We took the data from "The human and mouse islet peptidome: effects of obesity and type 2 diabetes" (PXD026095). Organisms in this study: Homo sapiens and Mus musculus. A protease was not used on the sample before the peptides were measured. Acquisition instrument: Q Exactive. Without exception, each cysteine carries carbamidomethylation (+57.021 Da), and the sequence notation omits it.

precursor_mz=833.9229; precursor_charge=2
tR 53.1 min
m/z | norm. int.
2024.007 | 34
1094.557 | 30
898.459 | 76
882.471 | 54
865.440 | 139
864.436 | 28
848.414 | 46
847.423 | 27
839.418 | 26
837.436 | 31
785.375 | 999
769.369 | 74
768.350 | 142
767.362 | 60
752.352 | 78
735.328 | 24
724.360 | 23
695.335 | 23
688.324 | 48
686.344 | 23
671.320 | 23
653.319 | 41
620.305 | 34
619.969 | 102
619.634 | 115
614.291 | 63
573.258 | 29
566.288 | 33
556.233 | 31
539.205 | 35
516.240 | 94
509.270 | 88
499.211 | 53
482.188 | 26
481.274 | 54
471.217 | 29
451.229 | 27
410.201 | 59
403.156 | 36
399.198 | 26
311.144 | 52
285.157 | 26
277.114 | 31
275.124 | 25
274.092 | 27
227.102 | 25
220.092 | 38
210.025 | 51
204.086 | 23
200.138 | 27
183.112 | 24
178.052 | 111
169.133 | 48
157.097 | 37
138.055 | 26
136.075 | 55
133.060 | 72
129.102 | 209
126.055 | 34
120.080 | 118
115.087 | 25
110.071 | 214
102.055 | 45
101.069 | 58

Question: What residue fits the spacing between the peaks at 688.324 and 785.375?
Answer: The observed gap, 97.051, agrees with the residue mass of proline (P), 97.053.

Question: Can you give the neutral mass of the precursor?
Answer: With 1.00728 as the proton mass, (m/z − 1.00728) × 2 = 1665.831 Da.

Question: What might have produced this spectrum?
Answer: SSNNLGPVLPPTNVGSN (prob. 0.99)

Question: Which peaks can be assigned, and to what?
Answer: {"y8": 785.375, "int VG-CO": 129.102, "y8-NH3": 768.350, "b9-NH3": 865.440, "b5": 516.240, "int PPTNV": 509.270, "b8-NH3": 752.352, "y9": 898.459, "y1": 133.060, "y8-H2O": 767.362, "int PPTN": 410.201, "b9": 882.471, "b5-NH3": 499.211, "y7": 688.324, "y2": 220.092, "int VG": 157.097, "b4": 403.156, "int PPTNVG": 566.288, "y3": 277.114, "b6-NH3": 556.233, "b6": 573.258, "int NLG": 285.157, "int NNLG": 399.198}